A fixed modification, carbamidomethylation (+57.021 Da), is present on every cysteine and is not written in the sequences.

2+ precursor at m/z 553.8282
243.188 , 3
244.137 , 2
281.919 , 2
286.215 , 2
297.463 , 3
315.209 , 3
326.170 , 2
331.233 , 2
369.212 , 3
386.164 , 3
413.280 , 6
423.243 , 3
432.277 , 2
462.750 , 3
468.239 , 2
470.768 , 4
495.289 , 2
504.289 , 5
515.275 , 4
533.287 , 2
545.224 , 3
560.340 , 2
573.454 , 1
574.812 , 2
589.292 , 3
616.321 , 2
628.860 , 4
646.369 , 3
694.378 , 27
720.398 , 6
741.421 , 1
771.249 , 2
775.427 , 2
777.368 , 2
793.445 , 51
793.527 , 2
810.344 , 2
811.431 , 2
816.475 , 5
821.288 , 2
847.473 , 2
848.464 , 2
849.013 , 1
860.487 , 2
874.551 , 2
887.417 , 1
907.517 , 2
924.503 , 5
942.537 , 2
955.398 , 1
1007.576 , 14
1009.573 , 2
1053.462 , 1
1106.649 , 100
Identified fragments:
y3+ +ALK	331.233
y4+ +T	432.277
y6+ +FD	694.378
y7+ +V	793.445
y8+ +K[hydroxyisobutyryl]	1007.576
y8++	504.289
b3+ +VK[hydroxyisobutyryl]V	413.280
b4+ +F	560.340
b7+ +DTA	847.473
y7-H2O+	775.427
y8-H2O++	495.289
b8-H2O+	942.537
a2+	286.215
prec+	1106.649
Candidates: {"VK[hydroxyisobutyryl]VFDTALK": "90%"}
Modified residues: hydroxyisobutyrylation on K2 | Molecular formula: C52H87N11O15 | Explained intensity: 69% | Bond coverage: 7 of 8 | Source protein: Interferon-activable protein 204 (Ifi204, P0DOV2) | Location: 468-476 | Organism: Mus musculus

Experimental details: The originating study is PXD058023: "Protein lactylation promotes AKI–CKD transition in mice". Derived from Mus musculus. Conditions of this sample: material: kidney. Proteolytic enzyme: trypsin. Instrument: timsTOF Pro. Charge deconvolution was applied to those fragments whose charge was readable.